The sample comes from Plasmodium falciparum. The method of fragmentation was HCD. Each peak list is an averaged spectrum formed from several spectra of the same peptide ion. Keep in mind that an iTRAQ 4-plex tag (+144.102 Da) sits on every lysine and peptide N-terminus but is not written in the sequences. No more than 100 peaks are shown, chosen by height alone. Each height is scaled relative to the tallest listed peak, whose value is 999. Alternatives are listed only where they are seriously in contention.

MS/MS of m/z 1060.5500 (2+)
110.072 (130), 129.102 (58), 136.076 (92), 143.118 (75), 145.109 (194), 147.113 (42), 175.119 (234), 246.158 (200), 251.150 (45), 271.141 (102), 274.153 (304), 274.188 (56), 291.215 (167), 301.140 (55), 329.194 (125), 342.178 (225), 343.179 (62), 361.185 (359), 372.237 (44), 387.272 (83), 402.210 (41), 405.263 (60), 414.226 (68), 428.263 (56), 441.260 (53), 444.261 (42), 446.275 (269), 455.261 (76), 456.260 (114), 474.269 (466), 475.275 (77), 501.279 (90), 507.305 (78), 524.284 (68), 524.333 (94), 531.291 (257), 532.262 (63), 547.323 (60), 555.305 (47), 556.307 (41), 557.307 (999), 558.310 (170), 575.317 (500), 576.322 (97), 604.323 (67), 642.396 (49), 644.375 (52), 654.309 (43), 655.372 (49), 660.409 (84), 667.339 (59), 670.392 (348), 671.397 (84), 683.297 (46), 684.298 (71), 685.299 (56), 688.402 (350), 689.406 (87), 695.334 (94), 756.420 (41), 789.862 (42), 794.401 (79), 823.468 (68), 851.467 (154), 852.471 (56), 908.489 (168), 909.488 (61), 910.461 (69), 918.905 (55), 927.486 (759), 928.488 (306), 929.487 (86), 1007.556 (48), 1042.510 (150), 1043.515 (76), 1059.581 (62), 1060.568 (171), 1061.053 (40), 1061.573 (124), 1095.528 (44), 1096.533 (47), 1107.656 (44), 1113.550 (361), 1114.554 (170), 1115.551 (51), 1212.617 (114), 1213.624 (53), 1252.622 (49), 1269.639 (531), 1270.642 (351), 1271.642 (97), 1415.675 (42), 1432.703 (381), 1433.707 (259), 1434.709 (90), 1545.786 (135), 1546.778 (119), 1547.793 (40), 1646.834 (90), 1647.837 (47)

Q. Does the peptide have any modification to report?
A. No.

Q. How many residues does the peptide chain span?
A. 18 residues.

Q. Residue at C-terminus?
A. Arginine, symbol R.

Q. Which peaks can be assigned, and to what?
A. immonium H (110.07), immonium Y (136.08), whole tag (145.11), y1 (175.12), a1 (246.16), internal HL (251.15), b1 (274.15), y2 (274.19), b2 (361.19), y3 (387.27), a3 (446.28), b3-H2O (456.26), b3 (474.27), b3 iso1 (475.28), y4-NH3 (507.31), y4 (524.33), a4 (547.32), b4-H2O (557.31), b4-H2O iso1 (558.31), b4 (575.32), b4 iso1 (576.32), y5 (655.37), a5 (660.41), b5-H2O (670.39), b5-H2O iso1 (671.40), b5 (688.40), b5 iso1 (689.41), y6 (756.42), a6 (823.47), b6 (851.47), b6 iso1 (852.47), b7 (908.49), b7 iso1 (909.49), y8-NH3 (910.46), y8 (927.49), y8 iso1 (928.49), y8 iso2 (929.49), b8 (1007.56), y9 (1042.51), y9 iso1 (1043.52), y10-NH3 (1096.53), y10 (1113.55), y10 iso1 (1114.55), y10 iso2 (1115.55), y11 (1212.62), y11 iso1 (1213.62), y12-NH3 (1252.62), y12 (1269.64), y12 iso1 (1270.64), y12 iso2 (1271.64), y13-NH3 (1415.68), y13 (1432.70), y13 iso1 (1433.71), y13 iso2 (1434.71), y14 (1545.79), y14 iso1 (1546.78), y14 iso2 (1547.79), y15 (1646.83), y15 iso1 (1647.84)

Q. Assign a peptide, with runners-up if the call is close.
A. ESLTLYGVADGNTMHLVR (99%)

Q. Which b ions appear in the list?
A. b1, b2, b3, b4, b5, b6, b7 and b8.